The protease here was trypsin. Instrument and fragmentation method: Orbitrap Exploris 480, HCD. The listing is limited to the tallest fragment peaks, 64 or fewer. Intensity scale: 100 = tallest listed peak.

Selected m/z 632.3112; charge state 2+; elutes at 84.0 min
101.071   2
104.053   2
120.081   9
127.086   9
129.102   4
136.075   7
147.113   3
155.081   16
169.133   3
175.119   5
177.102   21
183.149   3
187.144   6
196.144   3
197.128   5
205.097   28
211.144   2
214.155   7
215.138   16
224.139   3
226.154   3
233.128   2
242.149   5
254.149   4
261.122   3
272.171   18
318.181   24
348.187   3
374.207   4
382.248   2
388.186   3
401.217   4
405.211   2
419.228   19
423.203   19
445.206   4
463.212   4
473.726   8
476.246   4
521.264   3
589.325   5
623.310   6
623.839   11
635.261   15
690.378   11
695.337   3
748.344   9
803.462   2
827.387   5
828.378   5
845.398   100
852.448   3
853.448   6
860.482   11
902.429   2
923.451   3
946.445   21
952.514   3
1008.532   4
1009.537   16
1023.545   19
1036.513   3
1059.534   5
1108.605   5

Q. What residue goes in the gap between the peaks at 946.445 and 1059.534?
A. Taking the difference yields 113.089, in agreement with leucine or isoleucine (L/I), residue mass 113.084.

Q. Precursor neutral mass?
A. The calculation (m/z − 1.00728) × 2 returns 1262.608 Da.

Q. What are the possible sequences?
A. GFLTPLGDDNSK
Confidence: near certain
Alternative assignments: n/a

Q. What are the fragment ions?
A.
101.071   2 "?"
104.053   2 "?"
120.081   9 "imm(F)"
127.086   9 "?"
129.102   4 "y1-H2O"
136.075   7 "?"
147.113   3 "y1"
155.081   16 "?"
169.133   3 "?"
175.119   5 "?"
177.102   21 "a2"
183.149   3 "int. PL-CO"
187.144   6 "int. LT-CO"
196.144   3 "?"
197.128   5 "int. LT-H2O"
205.097   28 "b2"
211.144   2 "int. PL"
214.155   7 "?"
215.138   16 "int. LT"
224.139   3 "?"
226.154   3 "?"
233.128   2 "?"
242.149   5 "?"
254.149   4 "?"
261.122   3 "?"
272.171   18 "?"
318.181   24 "b3"
348.187   3 "y3"
374.207   4 "?"
382.248   2 "?"
388.186   3 "?"
401.217   4 "b4-H2O"
405.211   2 "?"
419.228   19 "b4"
423.203   19 "y8++"
445.206   4 "y4-H2O"
463.212   4 "y4"
473.726   8 "y9++"
476.246   4 "?"
521.264   3 "y10-H2O++"
589.325   5 "?"
623.310   6 "precursor-H2O++"
623.839   11 "?"
635.261   15 "y6"
690.378   11 "?"
695.337   3 "?"
748.344   9 "y7"
803.462   2 "?"
827.387   5 "y8-H2O"
828.378   5 "y8-NH3"
845.398   100 "y8"
852.448   3 "?"
853.448   6 "?"
860.482   11 "?"
902.429   2 "?"
923.451   3 "?"
946.445   21 "y9"
952.514   3 "?"
1008.532   4 "?"
1009.537   16 "?"
1023.545   19 "?"
1036.513   3 "?"
1059.534   5 "y10"
1108.605   5 "?"
Further peaks fit a co-eluting peptide: QLYGLTIATER (2+, m/z 632.85): y1 175.119, b2 242.149, b3 405.211, y4 476.246, y5 589.325, y6 690.378, y7 803.462, b8 860.482, y9 1023.545